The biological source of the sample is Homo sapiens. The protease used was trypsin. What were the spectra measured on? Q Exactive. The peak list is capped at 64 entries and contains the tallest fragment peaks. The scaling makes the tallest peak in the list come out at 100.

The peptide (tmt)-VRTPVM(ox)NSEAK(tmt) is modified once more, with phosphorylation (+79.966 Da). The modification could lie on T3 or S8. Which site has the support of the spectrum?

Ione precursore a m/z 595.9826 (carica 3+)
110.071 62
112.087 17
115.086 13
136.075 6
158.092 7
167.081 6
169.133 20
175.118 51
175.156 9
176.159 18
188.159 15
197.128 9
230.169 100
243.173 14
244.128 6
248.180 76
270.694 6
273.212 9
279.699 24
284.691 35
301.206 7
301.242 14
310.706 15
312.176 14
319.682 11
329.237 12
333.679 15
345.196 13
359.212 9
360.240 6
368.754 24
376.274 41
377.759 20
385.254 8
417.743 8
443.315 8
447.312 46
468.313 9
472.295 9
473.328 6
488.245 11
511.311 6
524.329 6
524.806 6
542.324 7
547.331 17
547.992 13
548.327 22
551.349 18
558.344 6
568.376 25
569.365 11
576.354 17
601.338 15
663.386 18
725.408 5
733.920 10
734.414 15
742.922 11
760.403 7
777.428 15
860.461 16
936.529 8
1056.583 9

Localized to T3: (tmt)-VRT(ph)PVM(ox)NSEAK(tmt). The signal assigned to b3++ at 333.679, y4 at 663.386 and y5 at 777.428 is compatible with T3 and not with S8.

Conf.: 99%
Explained peaks:
mz,ion
112.087,imm. R-NH3
230.169,cleaved tag
243.173,b2++
284.691,b3-H3PO4++
301.242,a1
329.237,b1
333.679,b3++
376.274,y1
447.312,y2
468.313,b2-NH3
558.344,y3-H2O
568.376,b3-H3PO4
576.354,y3
663.386,y4
760.403,y5-NH3
777.428,y5
860.461,y6-CH4SO
1056.583,y8-CH4SO